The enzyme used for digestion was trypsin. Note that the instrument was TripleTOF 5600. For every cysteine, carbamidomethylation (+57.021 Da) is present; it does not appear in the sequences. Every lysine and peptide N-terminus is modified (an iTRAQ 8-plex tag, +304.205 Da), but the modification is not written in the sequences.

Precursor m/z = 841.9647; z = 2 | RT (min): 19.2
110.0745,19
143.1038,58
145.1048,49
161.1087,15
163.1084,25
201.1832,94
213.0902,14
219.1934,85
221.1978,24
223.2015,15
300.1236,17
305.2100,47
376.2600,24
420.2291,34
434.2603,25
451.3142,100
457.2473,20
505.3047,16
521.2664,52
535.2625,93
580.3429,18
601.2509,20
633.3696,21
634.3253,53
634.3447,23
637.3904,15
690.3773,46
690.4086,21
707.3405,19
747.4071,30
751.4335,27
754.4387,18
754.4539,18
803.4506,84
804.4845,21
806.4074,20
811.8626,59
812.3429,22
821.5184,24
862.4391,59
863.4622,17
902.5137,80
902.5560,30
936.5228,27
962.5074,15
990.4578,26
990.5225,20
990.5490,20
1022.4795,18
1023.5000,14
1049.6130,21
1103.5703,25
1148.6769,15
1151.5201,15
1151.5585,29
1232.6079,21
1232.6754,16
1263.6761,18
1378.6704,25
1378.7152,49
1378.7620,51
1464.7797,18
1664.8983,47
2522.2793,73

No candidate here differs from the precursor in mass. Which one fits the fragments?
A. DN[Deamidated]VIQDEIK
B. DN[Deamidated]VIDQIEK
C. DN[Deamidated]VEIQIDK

B, that is, DN[Deamidated]VIDQIEK.

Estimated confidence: 0.99
Peak identities: 305.2100 -> tag ion, 420.2291 -> b1, 451.3142 -> y1, 535.2625 -> b2, 634.3253 -> b3, 747.4071 -> b4, 804.4845 -> y4-NH3, 821.5184 -> y4, 862.4391 -> b5, 936.5228 -> y5, 962.5074 -> a6, 990.5225 -> b6, 1049.6130 -> y6, 1103.5703 -> b7, 1148.6769 -> y7, 1232.6079 -> b8, 1263.6761 -> y8